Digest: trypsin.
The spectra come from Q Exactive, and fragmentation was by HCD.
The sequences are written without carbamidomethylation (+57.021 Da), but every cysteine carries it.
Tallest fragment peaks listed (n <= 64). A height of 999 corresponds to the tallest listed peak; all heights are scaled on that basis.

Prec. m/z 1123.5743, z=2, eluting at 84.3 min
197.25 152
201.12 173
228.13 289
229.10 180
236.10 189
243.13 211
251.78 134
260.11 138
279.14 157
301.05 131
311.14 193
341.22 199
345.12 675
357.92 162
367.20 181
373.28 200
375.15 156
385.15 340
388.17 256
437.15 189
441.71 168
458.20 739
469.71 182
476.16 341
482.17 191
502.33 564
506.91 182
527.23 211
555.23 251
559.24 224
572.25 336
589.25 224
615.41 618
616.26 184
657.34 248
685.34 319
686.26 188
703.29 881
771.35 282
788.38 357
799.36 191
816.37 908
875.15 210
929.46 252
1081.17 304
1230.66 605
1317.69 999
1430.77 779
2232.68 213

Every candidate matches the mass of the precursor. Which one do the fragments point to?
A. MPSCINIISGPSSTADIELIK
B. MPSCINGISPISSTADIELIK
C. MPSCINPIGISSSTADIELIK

Select A (MPSCINIISGPSSTADIELIK).

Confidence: 99%
Peak identities: 201.12 -> IS internal; 228.13 -> IN internal; 229.10 -> b2; 243.13 -> IE internal; 341.22 -> INI internal; 345.12 -> PSC internal; 373.28 -> y3; 388.17 -> CIN internal; 458.20 -> PSCI internal; 476.16 -> b4; 502.33 -> y4; 559.24 -> PSSTAD internal; 572.25 -> PSCIN internal; 589.25 -> b5; 615.41 -> y5; 686.26 -> b6-NH3; 703.29 -> b6; 788.38 -> a7; 816.37 -> b7; 929.46 -> b8; 1230.66 -> y12; 1317.69 -> y13; 1430.77 -> y14